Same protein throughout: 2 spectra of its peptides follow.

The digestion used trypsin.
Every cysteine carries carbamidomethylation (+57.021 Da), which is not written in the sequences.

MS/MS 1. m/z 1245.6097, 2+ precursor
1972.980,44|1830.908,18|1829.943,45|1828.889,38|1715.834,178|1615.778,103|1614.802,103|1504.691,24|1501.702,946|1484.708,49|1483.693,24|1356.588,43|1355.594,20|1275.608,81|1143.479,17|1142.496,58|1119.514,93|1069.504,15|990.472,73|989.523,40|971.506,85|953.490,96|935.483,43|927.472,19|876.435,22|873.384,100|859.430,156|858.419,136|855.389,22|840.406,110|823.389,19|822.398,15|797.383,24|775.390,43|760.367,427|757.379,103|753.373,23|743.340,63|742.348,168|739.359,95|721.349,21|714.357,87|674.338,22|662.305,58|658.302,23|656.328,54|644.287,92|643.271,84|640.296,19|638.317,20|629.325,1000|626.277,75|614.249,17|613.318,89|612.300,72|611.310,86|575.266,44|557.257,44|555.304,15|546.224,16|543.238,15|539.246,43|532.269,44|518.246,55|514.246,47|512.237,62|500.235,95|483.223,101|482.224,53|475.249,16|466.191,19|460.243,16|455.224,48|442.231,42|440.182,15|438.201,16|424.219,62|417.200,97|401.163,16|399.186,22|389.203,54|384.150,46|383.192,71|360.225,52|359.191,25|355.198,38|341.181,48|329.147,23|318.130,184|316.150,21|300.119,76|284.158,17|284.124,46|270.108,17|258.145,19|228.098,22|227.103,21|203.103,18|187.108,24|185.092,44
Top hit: TTDVTGSITLPEGVEMVMPGDNVK
Estimated confidence: 0.99
What each peak is: y3 360.225 | y4 475.249 | y5 532.269 | y6 629.325 | y7 760.367 | y8 859.430 | y9 990.472 | y10 1119.514 | y12 1275.608 | y12++ 638.317 | y14 1501.702 | y15 1614.802 | y16 1715.834 | y16++ 858.419 | y17 1828.889 | y19 1972.980 | b2 203.103 | b3 318.130 | b4 417.200 | b5 518.246 | b6 575.266 | b7 662.305 | b8 775.390 | b9 876.435 | b10 989.523 | y6-H2O 611.310 | y6-NH3 612.300 | y7-H2O 742.348 | y7-NH3 743.340 | y14-H2O 1483.693 | y14-NH3 1484.708 | b2-H2O 185.092 | b3-H2O 300.119 | b4-H2O 399.186 | b5-H2O 500.235 | b6-H2O 557.257 | b7-H2O 644.287 | b8-H2O 757.379 | b10-H2O 971.506 | a4 389.203 | int. PE 227.103 | int. VTG 258.145 | int. PGD 270.108 | int. PEG 284.124 | int. TDV 316.150 | int. DNV 329.147 | int. TGSI 359.191 | int. PEGV 383.192 | int. PGDN 384.150 | int. PGDNV 483.223 | int. PEGVE 512.237 | int. PEGVEM 643.271

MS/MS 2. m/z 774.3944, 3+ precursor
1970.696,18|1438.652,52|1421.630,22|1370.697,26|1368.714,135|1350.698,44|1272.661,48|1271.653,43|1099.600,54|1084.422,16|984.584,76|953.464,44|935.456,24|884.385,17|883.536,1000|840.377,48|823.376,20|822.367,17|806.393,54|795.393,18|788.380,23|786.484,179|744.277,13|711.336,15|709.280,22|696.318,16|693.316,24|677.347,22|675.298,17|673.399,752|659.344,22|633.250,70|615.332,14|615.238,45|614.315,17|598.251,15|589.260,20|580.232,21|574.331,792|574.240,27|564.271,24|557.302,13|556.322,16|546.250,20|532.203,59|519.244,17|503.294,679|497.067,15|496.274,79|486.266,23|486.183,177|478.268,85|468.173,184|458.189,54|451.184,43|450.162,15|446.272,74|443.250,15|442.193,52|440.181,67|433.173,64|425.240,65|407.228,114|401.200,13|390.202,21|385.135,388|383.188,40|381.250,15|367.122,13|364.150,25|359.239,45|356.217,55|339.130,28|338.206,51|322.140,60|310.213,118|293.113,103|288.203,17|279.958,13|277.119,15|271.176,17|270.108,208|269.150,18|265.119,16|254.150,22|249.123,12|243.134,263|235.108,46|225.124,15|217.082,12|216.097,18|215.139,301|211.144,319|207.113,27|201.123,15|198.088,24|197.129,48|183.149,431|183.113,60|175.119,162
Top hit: ELLSAYEFPGDDTPIVAGSALR
Estimated confidence: 0.99
What each peak is: y1 175.119 | y2 288.203 | y3 359.239 | y4 446.272 | y5 503.294 | y6 574.331 | y7 673.399 | y8 786.484 | y9 883.536 | y10 984.584 | y13 1271.653 | y14 1368.714 | b2 243.134 | b3 356.217 | b4 443.250 | b6 677.347 | b7 806.393 | b8 953.464 | y2-NH3 271.176 | y5-NH3 486.266 | y6-H2O 556.322 | y6-NH3 557.302 | y14-H2O 1350.698 | b2-H2O 225.124 | b3-H2O 338.206 | b4-H2O 425.240 | b5-H2O 496.274 | b6-H2O 659.344 | b7-H2O 788.380 | b8-H2O 935.456 | a2 215.139 | int. LS-H2O 183.113 | int. PI-CO 183.149 | int. AGS-H2O 198.088 | int. LS 201.123 | int. AY-CO 207.113 | int. PI 211.144 | int. AGS 216.097 | int. DT 217.082 | int. AY 235.108 | int. EF-CO 249.123 | int. YE-CO 265.119 | int. PGD 270.108 | int. EF 277.119 | int. YE 293.113 | int. PIV 310.213 | int. SAY 322.140 | int. AYE 364.150 | int. PIVA 381.250 | int. PGDD 385.135 | int. YEF 440.181 | int. SAYE 451.184 | int. PGDDT 486.183 | y13 M+1 1272.661

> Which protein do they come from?
Elongation factor Tu (tuf, P56003, Helicobacter pylori).

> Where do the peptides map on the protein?
ELLSAYEFPGDDTPIVAGSALR (156-177), TTDVTGSITLPEGVEMVMPGDNVK (340-363).

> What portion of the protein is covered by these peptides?
Sequence coverage: 46/399 residues, 12%.